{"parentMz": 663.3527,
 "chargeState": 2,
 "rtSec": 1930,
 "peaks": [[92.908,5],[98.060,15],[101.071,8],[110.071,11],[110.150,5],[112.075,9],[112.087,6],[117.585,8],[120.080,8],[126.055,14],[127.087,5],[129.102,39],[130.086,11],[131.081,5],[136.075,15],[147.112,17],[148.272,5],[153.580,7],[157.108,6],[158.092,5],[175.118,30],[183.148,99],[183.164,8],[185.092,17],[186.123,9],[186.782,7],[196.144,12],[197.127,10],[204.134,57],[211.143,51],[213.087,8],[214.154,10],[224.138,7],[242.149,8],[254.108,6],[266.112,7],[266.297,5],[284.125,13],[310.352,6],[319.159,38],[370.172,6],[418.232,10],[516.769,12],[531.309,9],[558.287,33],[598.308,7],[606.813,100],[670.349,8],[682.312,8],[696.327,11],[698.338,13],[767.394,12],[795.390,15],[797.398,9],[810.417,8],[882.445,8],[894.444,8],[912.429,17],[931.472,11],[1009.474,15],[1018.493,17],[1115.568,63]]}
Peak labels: 101.071 immonium Q, 129.102 y1-18, 130.086 y1-17, 147.112 y1, 183.148 a2, 185.092 PS internal, 186.123 y2-18, 204.134 y2, 211.143 b2, 214.154 QL-28 internal, 242.149 QL internal, 319.159 y3, 370.172 PSGQ internal, 418.232 y4, 531.309 y5, 558.287 y11(2+), 598.308 y12-17(2+), 606.813 y12(2+), 795.390 b8, 931.472 y9, 1115.568 y11
Rank 1: LPPSGQSQLVDGK (confidence 99%)
Molecular formula: C57H96N16O20; Calculated mass: 1324.6987 Da; Explained intensity: 61%; Bonds covered: 8 of 12; Protein: DNA-directed RNA polymerase subunit beta (rpoB, A0A0K2GAJ6); Protein positions: 1178-1190; Residues whose order the peaks leave open: P3-S4, G5-Q8

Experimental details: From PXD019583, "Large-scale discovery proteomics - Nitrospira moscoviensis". The sample analysed here came from Nitrospira moscoviensis. Sample conditions: run type: fraction series; strain: M-1; genome: NZ_CP011801.1; material: cells; medium: NOB mineral salts medium with nitrite; setting: membrane bioreactor, steady state; extract: soluble protein fraction, high pH reversed-phase fractionated; fraction: high pH fraction 3. The protease used was trypsin. Mass spectrometer: Q Exactive.